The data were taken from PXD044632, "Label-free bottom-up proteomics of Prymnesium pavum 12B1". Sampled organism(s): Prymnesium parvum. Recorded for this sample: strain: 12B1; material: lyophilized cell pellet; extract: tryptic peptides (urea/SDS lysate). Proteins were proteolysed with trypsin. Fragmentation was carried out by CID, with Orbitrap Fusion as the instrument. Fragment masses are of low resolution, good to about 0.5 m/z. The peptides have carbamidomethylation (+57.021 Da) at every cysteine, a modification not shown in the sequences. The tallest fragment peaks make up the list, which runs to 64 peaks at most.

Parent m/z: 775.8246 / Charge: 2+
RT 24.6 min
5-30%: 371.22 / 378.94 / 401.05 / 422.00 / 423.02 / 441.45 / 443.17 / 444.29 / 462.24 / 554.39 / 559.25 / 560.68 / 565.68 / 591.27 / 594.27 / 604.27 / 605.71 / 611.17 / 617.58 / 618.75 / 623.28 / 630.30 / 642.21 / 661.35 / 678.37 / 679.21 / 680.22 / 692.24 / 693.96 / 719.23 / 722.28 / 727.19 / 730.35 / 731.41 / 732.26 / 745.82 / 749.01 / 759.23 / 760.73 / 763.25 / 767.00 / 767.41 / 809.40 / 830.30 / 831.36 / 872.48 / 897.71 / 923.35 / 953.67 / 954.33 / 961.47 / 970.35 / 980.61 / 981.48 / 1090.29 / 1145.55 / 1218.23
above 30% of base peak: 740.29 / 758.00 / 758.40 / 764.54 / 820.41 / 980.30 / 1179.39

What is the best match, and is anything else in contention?
GGAGEAQGCATEEASR
Estimated probability: 99%

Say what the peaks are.
ion	m/z
b6	443.17
y4 or y8^2	462.24
y5	591.27
b8-NH3	611.17
y6	692.24
y7	763.25
prec-H2O^2	767.00
y8	923.35
y9	980.30
y11	1179.39

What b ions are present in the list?
b6.